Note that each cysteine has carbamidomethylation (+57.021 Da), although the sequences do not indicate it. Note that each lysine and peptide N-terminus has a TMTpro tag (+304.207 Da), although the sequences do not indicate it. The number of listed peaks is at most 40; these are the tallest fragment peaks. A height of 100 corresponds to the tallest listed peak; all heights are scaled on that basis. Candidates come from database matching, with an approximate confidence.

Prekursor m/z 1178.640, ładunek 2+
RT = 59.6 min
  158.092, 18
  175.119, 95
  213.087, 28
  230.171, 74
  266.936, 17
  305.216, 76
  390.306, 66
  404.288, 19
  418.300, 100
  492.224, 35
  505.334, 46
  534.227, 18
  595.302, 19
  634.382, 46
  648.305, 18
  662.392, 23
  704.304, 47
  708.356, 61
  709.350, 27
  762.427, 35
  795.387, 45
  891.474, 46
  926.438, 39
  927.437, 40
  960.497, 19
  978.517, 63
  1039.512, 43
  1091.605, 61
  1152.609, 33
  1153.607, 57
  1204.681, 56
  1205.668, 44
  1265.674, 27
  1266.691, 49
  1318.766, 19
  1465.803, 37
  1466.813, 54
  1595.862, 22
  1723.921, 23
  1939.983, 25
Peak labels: 175.119: y1, 708.356: y6, 795.387: y7, 926.438: y8, 1039.512: y9, 1152.609: y10, 1265.674: y11, 1465.803: y13, 418.300: b1, 505.334: b2, 634.382: b3, 762.427: b4, 891.474: b5, 978.517: b6, 1091.605: b7, 1204.681: b8, 158.092: y1-NH3, 960.497: b6-H2O, 390.306: a1, 305.216: tag ion, 927.437: y8 isotope, 1466.813: y13 isotope
Best match: LSEQESLLLLMSPSMAFR
Reliability: near certain, 99%
Competing matches: none found
Modified residues: only the fixed ones | Elemental formula: C98[13C]7H175N23[15N]2O31S2 | Calculated mass: 2355.2503 Da | Bond coverage: 13 of 17 | Organism: Mus musculus | Neutral mass: 2355.265 Da | Residues the ladder does not order: P13-F17

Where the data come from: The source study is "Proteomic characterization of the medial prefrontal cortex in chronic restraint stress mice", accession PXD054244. The biological source of the sample is Mus musculus. Conditions of this sample: material: medial prefrontal cortex. Digested with trypsin. MS instrument: Orbitrap Fusion Lumos.